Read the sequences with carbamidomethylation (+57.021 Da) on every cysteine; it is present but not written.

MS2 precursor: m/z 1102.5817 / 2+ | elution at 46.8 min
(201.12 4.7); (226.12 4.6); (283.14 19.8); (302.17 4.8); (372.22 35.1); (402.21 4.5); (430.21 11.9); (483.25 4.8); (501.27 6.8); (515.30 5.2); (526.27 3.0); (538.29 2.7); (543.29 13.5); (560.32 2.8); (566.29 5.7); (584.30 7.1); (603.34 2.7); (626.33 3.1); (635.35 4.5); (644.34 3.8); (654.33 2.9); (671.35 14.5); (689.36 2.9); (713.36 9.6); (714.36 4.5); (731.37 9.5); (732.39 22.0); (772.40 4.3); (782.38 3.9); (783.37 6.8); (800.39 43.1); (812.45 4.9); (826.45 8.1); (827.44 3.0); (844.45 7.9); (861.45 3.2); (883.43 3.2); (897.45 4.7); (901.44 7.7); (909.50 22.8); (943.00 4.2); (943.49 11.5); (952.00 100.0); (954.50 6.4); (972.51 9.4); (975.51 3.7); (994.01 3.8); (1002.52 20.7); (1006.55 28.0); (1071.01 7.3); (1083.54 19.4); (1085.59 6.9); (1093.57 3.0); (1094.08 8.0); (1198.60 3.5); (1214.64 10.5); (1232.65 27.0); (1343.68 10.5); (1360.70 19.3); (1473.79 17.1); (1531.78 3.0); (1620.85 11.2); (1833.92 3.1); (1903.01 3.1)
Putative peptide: SLTPGQFLQEPPPPTLEPQK
Probability: 99%
Modifications: none; Chemical formula: C101H158N24O31; Cleavages seen: 11 of 19; Observed mass: 2203.149 Da; Residues the ladder does not order: S1-L2, P4-Q6, E10-P11, P14-L16, P18-K20
Peaks accounted for:
b2 201.12
int(PQ) 226.12
int(PGQ) 283.14
b3 302.17
y3 372.22
int(PGQF) 430.21
y4-H2O 483.25
y4 501.27
int(PPTLE) 538.29
int(PGQFL) 543.29
b6-H2O 566.29
b6 584.30
int(PPPPTL) 603.34
int(PGQFLQ) 671.35
b7-H2O 713.36
b7 731.37
y7 812.45
b8-H2O 826.45
b8 844.45
y8 909.50
y17-H2O²⁺ 943.00
y17-NH3²⁺ 943.49
y17²⁺ 952.00
b9-H2O 954.50
b9 972.51
y18-NH3²⁺ 994.01
y18²⁺ 1002.52
y9 1006.55
b10-H2O 1083.54
y10-H2O 1085.59
parent-H2O²⁺ 1093.57
b11 1198.60
y11-H2O 1214.64
y11 1232.65
y12-NH3 1343.68
y12 1360.70
y13 1473.79
y14 1620.85
y17 1903.01

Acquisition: Conditions of this sample: run type: standard. Precursor fragmentation: HCD. Source: synthetic peptides.